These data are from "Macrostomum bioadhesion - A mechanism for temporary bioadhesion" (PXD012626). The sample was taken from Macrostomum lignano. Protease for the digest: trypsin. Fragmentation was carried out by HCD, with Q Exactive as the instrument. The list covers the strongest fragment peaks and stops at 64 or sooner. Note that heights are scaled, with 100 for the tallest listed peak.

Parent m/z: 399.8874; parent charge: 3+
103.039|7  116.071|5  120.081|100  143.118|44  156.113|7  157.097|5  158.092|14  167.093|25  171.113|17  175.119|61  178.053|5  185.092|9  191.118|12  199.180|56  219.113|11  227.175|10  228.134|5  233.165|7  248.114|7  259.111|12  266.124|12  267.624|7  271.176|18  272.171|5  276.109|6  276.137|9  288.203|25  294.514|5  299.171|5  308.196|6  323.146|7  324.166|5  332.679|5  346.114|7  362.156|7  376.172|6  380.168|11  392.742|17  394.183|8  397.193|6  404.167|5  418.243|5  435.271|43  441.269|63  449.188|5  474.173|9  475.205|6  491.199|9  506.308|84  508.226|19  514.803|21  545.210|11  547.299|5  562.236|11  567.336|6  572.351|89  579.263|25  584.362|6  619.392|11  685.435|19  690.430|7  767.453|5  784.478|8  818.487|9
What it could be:
#1 NAH(+57.02)QALAFLR	40%
#2 (+57.02)-NAHQALAFLR	35%
Same sequence; the site is what is uncertain.
Peak identities for the first candidate:
175.119 → y1
288.203 → y2
435.271 → y3
506.308 → y4
619.392 → y5
690.430 → y6
818.487 → y7
380.168 → b3
508.226 → b4
579.263 → b5
271.176 → y2-NH3
418.243 → y3-NH3
362.156 → b3-H2O
491.199 → b4-NH3
562.236 → b5-NH3
158.092 → a2
191.118 → internal AF-CO
219.113 → internal AF
266.124 → internal AH(+57.02)
323.146 → internal H(+57.02)Q
394.183 → internal AH(+57.02)Q
120.081 → imm F